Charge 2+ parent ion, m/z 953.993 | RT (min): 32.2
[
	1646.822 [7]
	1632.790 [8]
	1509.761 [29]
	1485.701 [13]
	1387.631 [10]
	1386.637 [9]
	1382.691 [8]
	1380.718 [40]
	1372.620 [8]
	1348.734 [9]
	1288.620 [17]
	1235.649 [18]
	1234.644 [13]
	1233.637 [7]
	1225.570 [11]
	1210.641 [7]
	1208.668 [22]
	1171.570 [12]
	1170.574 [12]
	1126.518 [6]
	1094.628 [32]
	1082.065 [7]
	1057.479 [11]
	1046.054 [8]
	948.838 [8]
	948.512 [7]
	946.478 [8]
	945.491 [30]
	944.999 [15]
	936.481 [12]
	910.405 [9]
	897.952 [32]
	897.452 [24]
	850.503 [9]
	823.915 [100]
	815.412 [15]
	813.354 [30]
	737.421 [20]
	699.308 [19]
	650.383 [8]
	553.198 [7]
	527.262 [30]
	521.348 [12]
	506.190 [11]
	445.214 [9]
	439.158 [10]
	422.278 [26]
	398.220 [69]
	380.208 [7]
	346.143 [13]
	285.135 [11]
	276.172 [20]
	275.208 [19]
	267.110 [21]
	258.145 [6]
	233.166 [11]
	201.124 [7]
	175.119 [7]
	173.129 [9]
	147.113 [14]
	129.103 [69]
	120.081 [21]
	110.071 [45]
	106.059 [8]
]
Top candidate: IFHEGDNPFLSEVFKK, very high
Formula: C90H131N21O25
Calculated monoisotopic mass: 1905.9625 Da
Share of listed intensity explained: 73%
From protein: Transcription termination factor FttA (fttA, Q6LZD5)
Position in protein: 468-483
Protein's organism: Methanococcus maripaludis
Precursor neutral mass: 1905.971 Da
Residues whose order the peaks leave open: G5-D6
Fragment assignments:
| m/z | ion |
|---|---|
| 110.071 | immonium H |
| 120.081 | immonium F |
| 129.103 | y(1)-H2O |
| 147.113 | y(1) |
| 173.129 | internal-LS-CO |
| 201.124 | internal-LS |
| 233.166 | a(2) |
| 267.110 | internal-HE |
| 275.208 | y(2) |
| 276.172 | internal-FK |
| 285.135 | internal-FH |
| 380.208 | b(3)-H2O |
| 398.220 | b(3) |
| 422.278 | y(3) |
| 439.158 | internal-HEGD |
| 521.348 | y(4) |
| 527.262 | b(4) |
| 650.383 | y(5) |
| 699.308 | b(6) |
| 737.421 | y(6) |
| 813.354 | b(7) |
| 823.915 | y(14)(2+) |
| 850.503 | y(7) |
| 897.452 | y(15)(2+) |
| 897.952 | y(15)(2+) M+1 |
| 910.405 | b(8) |
| 1057.479 | b(9) |
| 1094.628 | y(9) |
| 1208.668 | y(10) |
| 1380.718 | y(12) |
| 1386.637 | b(12) |
| 1387.631 | b(12) M+1 |
| 1485.701 | b(13) |
| 1509.761 | y(13) |
| 1646.822 | y(14) |

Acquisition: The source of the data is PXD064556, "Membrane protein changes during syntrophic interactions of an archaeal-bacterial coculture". Species listed for the study: Nitratidesulfovibrio vulgaris str. Hildenborough and Methanococcus maripaludis S2. The study examines how membrane proteins change when the methanogenic archaeon Methanococcus maripaludis grows in syntrophic coculture with the bacterium Desulfovibrio vulgaris. Monocultures of each partner and cocultures were grown anaerobically in CCMA medium to stationary phase, in 5 biological replicates each, and analysed by label-free proteomics. Sample details: treatment: monoculture; material: whole cells; medium: CCMA medium, anaerobic, 37 °C; time: stationary phase. Proteins were proteolysed with trypsin. The instrument was Orbitrap Exploris 480, and the fragmentation method was HCD.